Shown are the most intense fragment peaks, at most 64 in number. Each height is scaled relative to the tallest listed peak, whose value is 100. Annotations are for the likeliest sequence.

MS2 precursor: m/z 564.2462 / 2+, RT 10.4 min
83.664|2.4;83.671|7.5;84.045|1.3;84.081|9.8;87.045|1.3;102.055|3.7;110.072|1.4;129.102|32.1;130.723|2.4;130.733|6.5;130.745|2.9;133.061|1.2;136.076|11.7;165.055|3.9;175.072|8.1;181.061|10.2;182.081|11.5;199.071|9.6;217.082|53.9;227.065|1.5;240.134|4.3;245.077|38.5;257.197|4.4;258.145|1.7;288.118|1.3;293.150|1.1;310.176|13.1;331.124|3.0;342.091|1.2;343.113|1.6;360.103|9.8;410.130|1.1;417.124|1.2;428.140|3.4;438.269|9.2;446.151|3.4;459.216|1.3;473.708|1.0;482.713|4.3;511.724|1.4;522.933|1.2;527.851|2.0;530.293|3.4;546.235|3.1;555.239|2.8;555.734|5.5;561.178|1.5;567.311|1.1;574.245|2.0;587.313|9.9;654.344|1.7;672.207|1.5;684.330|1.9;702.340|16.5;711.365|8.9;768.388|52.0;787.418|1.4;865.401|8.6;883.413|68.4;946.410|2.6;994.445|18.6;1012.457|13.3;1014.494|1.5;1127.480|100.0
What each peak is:
182.081 y1
310.176 y2
438.269 y3
567.311 y4
654.344 y5
711.365 y6
768.388 y7
883.413 y8
1012.457 y9
245.077 b2
360.103 b3
417.124 b4
561.178 b6
946.410 b9
473.708 b9++
293.150 y2-NH3
865.401 y8-H2O
994.445 y9-H2O
227.065 b2-H2O
342.091 b3-H2O
672.207 b7-H2O
217.082 a2
555.239 precursor-H2O++
555.734 precursor-NH3++
1127.480 precursor
240.134 int. EK-H2O
257.197 int. KK
258.145 int. EK
331.124 int. GGSE
84.045 imm E-H2O
84.081 imm K-NH3
102.055 imm E
136.076 imm Y
Interpretation: DEDGGSEKKY (prob. 0.99)
Chemical formula: C46H70N12O21 | Monoisotopic mass: 1126.4778 Da | Share of listed intensity explained: 76% | Backbone bonds with an ion: 9 of 9 | Protein match: Lysine-specific histone demethylase 2 (KDM1B, Q8NB78) | Position in protein: 41-50 | Taxon: Homo sapiens

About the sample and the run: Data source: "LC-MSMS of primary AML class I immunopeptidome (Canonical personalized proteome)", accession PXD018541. The material is from Homo sapiens. The sample: material: leukemic blasts; clinical group: acute myeloid leukemia; extract: MHC class I peptides. The peptides were not produced by a protease digestion step. Acquired on Q Exactive HF.